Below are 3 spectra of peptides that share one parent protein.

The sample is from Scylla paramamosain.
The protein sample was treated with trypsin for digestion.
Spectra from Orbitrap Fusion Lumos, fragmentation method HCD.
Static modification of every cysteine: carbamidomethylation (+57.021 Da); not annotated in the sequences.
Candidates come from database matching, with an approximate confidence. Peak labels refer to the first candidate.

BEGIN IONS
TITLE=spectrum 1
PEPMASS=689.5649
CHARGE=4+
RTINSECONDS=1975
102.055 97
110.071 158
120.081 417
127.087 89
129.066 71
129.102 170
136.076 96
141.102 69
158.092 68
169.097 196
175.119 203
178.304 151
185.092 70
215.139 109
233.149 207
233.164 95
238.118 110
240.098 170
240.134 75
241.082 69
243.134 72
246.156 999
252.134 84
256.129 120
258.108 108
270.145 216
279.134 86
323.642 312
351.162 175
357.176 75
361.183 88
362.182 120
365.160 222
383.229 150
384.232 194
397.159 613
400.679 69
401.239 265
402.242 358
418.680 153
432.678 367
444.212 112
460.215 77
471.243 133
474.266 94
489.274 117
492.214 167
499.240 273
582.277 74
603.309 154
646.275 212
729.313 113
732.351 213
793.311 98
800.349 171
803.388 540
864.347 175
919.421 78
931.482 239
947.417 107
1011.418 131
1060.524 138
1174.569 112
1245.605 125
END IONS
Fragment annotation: 175.119 (y1); 246.156 (y2); 361.183 (y3); 474.266 (y4); 603.309 (y5); 732.351 (y6); 803.388 (y7); 931.482 (y8); 1060.524 (y9); 1174.569 (y10); 1245.605 (y11); 582.277 (y15(3+)); 362.182 (b3); 499.240 (b4); 646.275 (b5); 323.642 (b5(2+)); 793.311 (b6); 397.159 (b6(2+)); 864.347 (b7); 432.678 (b7(2+)); 1011.418 (b8); 158.092 (y1-NH3); 729.313 (b6-CH4SO); 800.349 (b7-CH4SO); 947.417 (b8-CH4SO); 471.243 (a4); 215.139 (internal-IE-CO); 240.098 (internal-EQ-H2O); 243.134 (internal-IE); 258.108 (internal-EQ); 102.055 (immonium E); 110.071 (immonium H); 120.081 (immonium F)
Leading candidate: [Gln->pyro-Glu]-QIHHM[Oxidation]M[Oxidation]AFIEQEANEKAEEIDAR
Confidence: 0.99

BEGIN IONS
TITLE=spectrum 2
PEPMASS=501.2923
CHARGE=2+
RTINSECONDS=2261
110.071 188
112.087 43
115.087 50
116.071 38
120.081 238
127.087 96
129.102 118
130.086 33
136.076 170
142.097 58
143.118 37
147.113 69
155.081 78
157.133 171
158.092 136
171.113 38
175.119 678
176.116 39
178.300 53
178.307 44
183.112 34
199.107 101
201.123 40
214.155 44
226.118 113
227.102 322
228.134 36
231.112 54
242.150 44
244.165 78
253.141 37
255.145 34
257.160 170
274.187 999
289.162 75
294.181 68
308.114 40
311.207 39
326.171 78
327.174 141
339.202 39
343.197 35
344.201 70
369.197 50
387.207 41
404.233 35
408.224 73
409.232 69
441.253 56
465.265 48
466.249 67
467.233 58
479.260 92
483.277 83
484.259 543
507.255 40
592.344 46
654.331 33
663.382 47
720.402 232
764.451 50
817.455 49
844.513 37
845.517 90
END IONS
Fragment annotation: 147.113 (y1); 294.181 (y2); 408.224 (y3); 479.260 (y4); 592.344 (y5); 663.382 (y6); 720.402 (y7); 817.455 (y8); 409.232 (y8(2+)); 339.202 (b4); 129.102 (y1-H2O); 130.086 (y1-NH3); 157.133 (a2); 311.207 (a4); 120.081 (immonium F)
Leading candidate: AIPGALANFK
Confidence: 0.99

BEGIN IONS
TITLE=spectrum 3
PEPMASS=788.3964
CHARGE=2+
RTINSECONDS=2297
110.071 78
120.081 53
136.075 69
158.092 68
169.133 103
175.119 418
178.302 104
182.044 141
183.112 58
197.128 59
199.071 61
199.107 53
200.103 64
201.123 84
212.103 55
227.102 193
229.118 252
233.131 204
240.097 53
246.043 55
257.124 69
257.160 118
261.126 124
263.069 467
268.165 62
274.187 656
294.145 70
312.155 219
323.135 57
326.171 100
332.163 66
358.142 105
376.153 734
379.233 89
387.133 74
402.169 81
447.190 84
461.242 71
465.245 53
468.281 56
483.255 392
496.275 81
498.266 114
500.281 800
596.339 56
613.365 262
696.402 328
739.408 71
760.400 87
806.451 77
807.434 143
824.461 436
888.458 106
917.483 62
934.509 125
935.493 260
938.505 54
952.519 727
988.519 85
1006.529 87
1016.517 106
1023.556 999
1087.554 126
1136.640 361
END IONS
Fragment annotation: 175.119 (y1); 274.187 (y2); 500.281 (y4); 613.365 (y5); 760.400 (y6); 888.458 (y7); 1016.517 (y8); 1087.554 (y9); 229.118 (b2); 376.153 (b3); 158.092 (y1-NH3); 257.160 (y2-NH3); 483.255 (y4-NH3); 596.339 (y5-NH3); 696.402 (y6-CH4SO); 824.461 (y7-CH4SO); 952.519 (y8-CH4SO); 1023.556 (y9-CH4SO); 1136.640 (y10-CH4SO); 312.155 (b3-CH4SO); 358.142 (b3-H2O); 496.275 (b5-CH4SO); 201.123 (a2); 326.171 (internal-PEV); 332.163 (internal-M[Oxidation]LA); 447.190 (internal-DM[Oxidation]LA)
Leading candidate: LDM[Oxidation]LAQQM[Oxidation]LPEVR
Confidence: 0.99

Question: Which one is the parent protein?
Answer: Uncharacterized protein (O3P69_015884, A0AAW0T7W8).

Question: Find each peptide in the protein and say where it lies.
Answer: QIHHMMAFIEQEANEKAEEIDAR (11-33), AIPGALANFK (147-156), LDMLAQQMLPEVR (201-213).

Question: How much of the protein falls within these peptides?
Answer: In residues: 46 of 227, or 20%.